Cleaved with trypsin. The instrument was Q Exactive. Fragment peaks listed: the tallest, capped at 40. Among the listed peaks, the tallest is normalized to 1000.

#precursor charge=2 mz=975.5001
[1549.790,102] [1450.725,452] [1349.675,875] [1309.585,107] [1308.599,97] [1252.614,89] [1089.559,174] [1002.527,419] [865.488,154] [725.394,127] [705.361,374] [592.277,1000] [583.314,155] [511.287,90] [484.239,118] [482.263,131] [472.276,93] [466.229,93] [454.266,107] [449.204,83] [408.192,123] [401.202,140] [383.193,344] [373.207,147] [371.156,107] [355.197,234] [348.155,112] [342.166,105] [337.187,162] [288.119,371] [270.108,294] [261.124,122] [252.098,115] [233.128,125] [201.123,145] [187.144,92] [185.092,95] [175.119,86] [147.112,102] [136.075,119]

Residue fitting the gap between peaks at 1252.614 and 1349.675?
Delta = 97.061; match: proline (P) (residue mass 97.053).

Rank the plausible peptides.
EGTLVTPYSPSILPSC[Carbamidomethyl]TK
Confidence in the match: 99%

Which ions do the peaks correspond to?
Y immonium 136.075 | y1 147.112 | internal-SP 185.092 | internal-VT 201.123 | internal-PY-CO 233.128 | internal-PY 261.124 | b3-H2O 270.108 | b3 288.119 | internal-PYS 348.155 | a4 373.207 | b4-H2O 383.193 | b4 401.202 | y3 408.192 | internal-TPYS 449.204 | b5-H2O 482.263 | b6-H2O 583.314 | y5 592.277 | y6 705.361 | y9 1002.527 | y10 1089.559 | y11 1252.614 | y12 1349.675 | y13 1450.725 | y14 1549.790